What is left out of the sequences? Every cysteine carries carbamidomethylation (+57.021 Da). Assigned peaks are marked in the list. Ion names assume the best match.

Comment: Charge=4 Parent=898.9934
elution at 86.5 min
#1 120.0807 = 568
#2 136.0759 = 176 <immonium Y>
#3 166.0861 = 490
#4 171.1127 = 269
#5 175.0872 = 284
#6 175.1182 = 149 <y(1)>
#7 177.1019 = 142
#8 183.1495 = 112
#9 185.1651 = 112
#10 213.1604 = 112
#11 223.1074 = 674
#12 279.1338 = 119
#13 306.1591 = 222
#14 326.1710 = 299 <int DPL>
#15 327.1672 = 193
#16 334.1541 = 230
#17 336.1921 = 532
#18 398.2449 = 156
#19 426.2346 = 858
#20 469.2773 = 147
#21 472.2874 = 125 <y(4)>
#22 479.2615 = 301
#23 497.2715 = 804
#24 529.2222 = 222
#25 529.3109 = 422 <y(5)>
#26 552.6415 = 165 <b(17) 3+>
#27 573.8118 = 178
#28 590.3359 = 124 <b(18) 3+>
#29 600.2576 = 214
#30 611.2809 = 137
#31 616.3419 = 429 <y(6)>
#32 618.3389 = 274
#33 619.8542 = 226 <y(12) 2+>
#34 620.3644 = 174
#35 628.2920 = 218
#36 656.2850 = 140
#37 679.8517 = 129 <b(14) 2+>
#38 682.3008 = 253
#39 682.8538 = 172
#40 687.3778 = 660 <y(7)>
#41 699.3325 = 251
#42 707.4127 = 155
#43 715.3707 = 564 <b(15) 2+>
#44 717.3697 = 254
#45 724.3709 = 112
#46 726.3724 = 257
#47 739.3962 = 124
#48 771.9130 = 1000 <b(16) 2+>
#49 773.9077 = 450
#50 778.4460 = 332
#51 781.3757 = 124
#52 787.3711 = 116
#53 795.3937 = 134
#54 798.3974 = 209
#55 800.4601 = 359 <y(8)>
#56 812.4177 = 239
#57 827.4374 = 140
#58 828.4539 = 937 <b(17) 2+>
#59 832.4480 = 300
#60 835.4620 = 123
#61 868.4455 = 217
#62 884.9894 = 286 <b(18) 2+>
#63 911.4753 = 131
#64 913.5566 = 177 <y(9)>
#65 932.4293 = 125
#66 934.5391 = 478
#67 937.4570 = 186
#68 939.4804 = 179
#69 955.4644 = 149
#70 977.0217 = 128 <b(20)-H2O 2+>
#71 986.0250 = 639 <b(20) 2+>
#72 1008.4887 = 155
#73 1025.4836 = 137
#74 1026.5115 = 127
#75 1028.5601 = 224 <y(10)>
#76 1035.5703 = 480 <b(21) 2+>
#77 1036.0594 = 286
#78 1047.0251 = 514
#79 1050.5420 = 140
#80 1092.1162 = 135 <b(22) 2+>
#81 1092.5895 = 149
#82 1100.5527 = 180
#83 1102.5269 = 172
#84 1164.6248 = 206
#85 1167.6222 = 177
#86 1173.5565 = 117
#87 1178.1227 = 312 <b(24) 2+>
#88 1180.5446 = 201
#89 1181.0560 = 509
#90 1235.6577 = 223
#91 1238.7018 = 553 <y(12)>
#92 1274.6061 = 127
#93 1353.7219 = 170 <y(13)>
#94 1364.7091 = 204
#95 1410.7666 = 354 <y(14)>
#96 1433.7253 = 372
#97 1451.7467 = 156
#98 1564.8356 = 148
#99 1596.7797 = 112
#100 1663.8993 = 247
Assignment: GGGLAHYAHPAQVVALILSDVIGDPLDLIASGPTVR
P(correct): 99%
Other contenders: n/a
Calculated mass: 3591.9413 Da | Precursor error: +0.9 ppm | Precursor neutral mass: 3591.944 Da | Order taken from the database: G1-V14, S19-D20, P25-L26, P33-V35

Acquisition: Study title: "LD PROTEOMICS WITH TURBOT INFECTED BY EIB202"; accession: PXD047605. The specimen is from Scophthalmus maximus. Turbot were injected intraperitoneally with PBS, live Edwardsiella piscicida EIB202, or inactivated EIB202 to test how immune stimulation changes the liver lipid droplet proteome. Liver lipid droplets were isolated 48 hours after injection and analysed by label-free quantitative proteomics. Sample details: material: liver lipid droplets; time: 48 hours post-injection; treatment: PBS injection (control). For digestion, trypsin was used. Fragmentation by HCD; spectra measured on Q Exactive HF.